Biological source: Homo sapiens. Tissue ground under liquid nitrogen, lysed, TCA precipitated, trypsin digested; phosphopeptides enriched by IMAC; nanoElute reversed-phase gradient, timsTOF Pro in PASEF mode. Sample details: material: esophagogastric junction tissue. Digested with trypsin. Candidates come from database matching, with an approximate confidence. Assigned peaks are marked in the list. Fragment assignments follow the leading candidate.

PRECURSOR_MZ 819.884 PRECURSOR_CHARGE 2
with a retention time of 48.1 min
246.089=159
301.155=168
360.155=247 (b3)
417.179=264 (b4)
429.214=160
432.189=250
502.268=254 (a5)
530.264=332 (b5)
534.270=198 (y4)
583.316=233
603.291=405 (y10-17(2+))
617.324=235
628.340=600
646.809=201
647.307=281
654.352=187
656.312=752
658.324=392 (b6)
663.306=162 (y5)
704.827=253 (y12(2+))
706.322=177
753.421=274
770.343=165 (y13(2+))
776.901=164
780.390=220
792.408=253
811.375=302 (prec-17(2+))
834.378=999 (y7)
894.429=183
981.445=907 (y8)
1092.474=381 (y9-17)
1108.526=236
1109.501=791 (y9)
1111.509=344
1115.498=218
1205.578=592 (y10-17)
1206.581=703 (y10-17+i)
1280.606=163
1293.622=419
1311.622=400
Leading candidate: VMEGLQFGNEC(cam)LNK - 99%
Monoisotopic mass: 1637.7542 Da
Share of listed intensity explained: 54%
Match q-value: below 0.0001
From protein: Charged multivesicular body protein 6 (CHMP6, Q96FZ7)
Protein's organism: Homo sapiens
Neutral mass: 1637.753 Da
Stretches of unproven order: G8-N9, C11-K14
Likely interfering peptide: MNVSPDVNYEELAR (2+, m/z 818.88): 246.089 = b2, 432.189 = b4, 617.324 = y5, 780.390 = y6, 894.429 = y7, 1108.526 = y9